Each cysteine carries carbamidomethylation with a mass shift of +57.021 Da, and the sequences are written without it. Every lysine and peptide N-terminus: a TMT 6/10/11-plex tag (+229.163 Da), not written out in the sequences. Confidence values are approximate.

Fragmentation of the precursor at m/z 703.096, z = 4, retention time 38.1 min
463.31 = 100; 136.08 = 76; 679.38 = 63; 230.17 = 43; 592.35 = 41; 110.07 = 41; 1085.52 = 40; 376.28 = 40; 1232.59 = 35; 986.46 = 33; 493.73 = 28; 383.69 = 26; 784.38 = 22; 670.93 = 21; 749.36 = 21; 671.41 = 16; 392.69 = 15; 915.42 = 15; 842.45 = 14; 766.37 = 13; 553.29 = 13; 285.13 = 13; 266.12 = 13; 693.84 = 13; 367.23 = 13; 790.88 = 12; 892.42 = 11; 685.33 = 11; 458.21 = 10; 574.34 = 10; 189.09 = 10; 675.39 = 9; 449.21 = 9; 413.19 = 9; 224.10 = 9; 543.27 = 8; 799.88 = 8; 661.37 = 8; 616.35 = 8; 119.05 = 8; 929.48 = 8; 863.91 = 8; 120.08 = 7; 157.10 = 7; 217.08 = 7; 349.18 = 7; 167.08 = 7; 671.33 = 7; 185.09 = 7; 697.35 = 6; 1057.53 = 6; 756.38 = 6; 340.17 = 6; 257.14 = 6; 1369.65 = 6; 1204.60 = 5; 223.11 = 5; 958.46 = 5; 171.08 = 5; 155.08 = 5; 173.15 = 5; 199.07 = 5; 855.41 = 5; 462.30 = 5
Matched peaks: 376.28 y1 +K | 463.31 y2 +S | 592.35 y3 +E | 679.38 y4 +S | 842.45 y5 +Y | 929.48 y6 +S | 367.23 b1 +H | 553.29 b3 +GE | 697.35 b5 +SG | 349.18 b5++ | 784.38 b6 +S | 392.69 b6++ | 915.42 b7 +M | 458.21 b7++ | 986.46 b8 +A | 493.73 b8++ | 1085.52 b9 +V | 543.27 b9++ | 1232.59 b10 +F | 1369.65 b11 +H | 685.33 b11++ | 749.36 b12++ +Q | 799.88 b13++ +T | 863.91 b14++ +Q | 892.42 b15++ +G | 574.34 y3-H2O | 661.37 y4-H2O | 340.17 b5-H2O++ | 766.37 b6-H2O | 383.69 b6-H2O++ | 449.21 b7-H2O++ | 790.88 b13-H2O++ | 756.38 a6 | 958.46 a8 | 1057.53 a9 | 1204.60 a10 | 155.08 internal GP | 157.10 internal PS-CO | 167.08 internal PS-H2O | 185.09 internal PS | 189.09 internal ES-CO | 199.07 internal ES-H2O | 217.08 internal ES | 257.14 internal FH-CO | 266.12 internal HQ | 285.13 internal FH | 413.19 internal FHQ | 110.07 immonium H | 120.08 immonium F | 136.08 immonium Y | 230.17 intact tag
ID: HGESGSMAVFHQTQGPSYSESK, probability 99%
Modified residues: only the fixed ones
Molecular formula: C115[13C]8H187N31[15N]2O40S
Calculated monoisotopic mass: 2808.3543 Da
Matched intensity: 89%
Bond coverage: 19 of 21
Protein: Poliovirus receptor (PVR, P15151)
Location: 69-90
Precursor neutral mass: 2808.355 Da
Order not fixed by the main ion series: G2-E3, S4-G5

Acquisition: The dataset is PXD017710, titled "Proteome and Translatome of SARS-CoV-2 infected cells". The specimen is from Homo sapiens. Recorded for this sample: run type: fraction series; material: cells; fraction: 7. Protease: trypsin. How were the spectra acquired? On Q Exactive HF, using HCD.